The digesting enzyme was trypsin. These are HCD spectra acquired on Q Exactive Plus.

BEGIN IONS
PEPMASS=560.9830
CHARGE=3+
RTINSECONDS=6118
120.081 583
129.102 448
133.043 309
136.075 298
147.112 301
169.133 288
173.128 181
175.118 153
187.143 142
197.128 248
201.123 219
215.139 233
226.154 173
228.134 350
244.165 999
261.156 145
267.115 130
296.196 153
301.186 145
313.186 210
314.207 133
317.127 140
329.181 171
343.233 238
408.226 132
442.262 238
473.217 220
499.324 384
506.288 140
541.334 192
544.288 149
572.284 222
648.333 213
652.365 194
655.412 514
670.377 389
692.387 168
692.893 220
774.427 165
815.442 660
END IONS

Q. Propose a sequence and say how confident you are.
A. ITVQVEPVC(cam)GVGVVPK
ID confidence: very strong, 99%
Other candidates: none close

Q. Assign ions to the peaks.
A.
y1-H2O	129.10
immonium C(cam)	133.04
y1	147.11
int TV-CO	173.13
a2	187.14
b2-H2O	197.13
int TV	201.12
b2	215.14
y2-H2O	226.15
int VQ	228.13
y2	244.17
b3-H2O	296.20
int GVGV	313.19
b3	314.21
int VC(cam)G	317.13
int TVQ	329.18
y3	343.23
y8²⁺	408.23
b4	442.26
y5	499.32
y10²⁺	506.29
b5	541.33
b6-H2O	652.37
y7	655.41
b6	670.38
y8	815.44

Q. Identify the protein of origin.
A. Phosphatidylinositol 4-phosphate 5-kinase type-1 gamma (Pip5k1c, O70161), residues 573 to 588.

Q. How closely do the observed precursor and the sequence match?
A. -0.5 ppm, based on a calculated m/z of 560.9833.

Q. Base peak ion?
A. m/z 244.165 is assigned as y2, that is, the last 2 residues (PK), charge 1+.

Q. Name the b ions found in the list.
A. b2, b3, b4, b5 and b6.